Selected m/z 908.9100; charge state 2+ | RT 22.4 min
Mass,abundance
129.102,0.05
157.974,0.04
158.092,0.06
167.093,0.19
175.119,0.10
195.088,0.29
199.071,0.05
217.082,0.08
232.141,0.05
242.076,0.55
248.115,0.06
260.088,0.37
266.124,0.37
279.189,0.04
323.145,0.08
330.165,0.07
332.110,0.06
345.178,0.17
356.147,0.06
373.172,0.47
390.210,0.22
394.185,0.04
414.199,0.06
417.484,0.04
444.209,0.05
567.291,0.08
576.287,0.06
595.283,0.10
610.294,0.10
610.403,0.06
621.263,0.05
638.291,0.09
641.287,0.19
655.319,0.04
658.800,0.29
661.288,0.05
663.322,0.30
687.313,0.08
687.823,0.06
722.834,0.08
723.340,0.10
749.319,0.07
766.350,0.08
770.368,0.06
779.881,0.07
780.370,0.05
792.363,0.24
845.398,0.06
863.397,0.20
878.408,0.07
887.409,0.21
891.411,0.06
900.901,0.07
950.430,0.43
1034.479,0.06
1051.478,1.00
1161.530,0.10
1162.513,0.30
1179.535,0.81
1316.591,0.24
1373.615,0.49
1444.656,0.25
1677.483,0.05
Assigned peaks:
m/z 175.12: y1 +R
m/z 232.14: y2 +G
m/z 390.21: y4 +GT
m/z 576.29: y5 +W
m/z 663.32: y6 +S
m/z 792.36: y7 +E
m/z 863.40: y8 +A
m/z 950.43: y9 +S
m/z 1051.48: y10 +T
m/z 1179.54: y11 +Q
m/z 1316.59: y12 +H
m/z 658.80: y12(2+)
m/z 1373.62: y13 +G
m/z 687.31: y13(2+)
m/z 1444.66: y14 +A
m/z 722.83: y14(2+)
m/z 260.09: b2 +(+43.01)-SE
m/z 373.17: b3 +L
m/z 444.21: b4 +A
m/z 638.29: b6 +GH
m/z 766.35: b7 +Q
m/z 621.26: b12(2+)
m/z 158.09: y1-NH3
m/z 845.40: y8-H2O
m/z 1161.53: y11-H2O
m/z 1162.51: y11-NH3
m/z 770.37: y15-H2O(2+)
m/z 242.08: b2-H2O
m/z 749.32: b7-NH3
m/z 345.18: a3
m/z 610.29: a6
m/z 167.09: int(GH-CO)
m/z 195.09: int(GH)
m/z 199.07: int(ES-H2O)
m/z 217.08: int(ES)
m/z 266.12: int(HQ)
m/z 323.15: int(GHQ)
m/z 394.19: int(AGHQ)
m/z 723.34: y14(2+)+i
Match: (+43.01)-SELAGHQTSAESWGTGR (confidence 0.99)
Chemical formula: C74H113N25O29; Explained intensity: 84%; Protein: Large ribosomal subunit protein uL4 (RPL4, P36578); Measured neutral mass: 1815.805 Da; Order taken from the database: S1-E2, G14-T15

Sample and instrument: Sample from Homo sapiens. The sample: material: lung tissue; clinical group: adjacent non-tumor lung; method: label-free LC-MS/MS, Q Exactive, basic reversed-phase fractionation; fraction: bRPLC fraction 06. The data were collected using HCD fragmentation.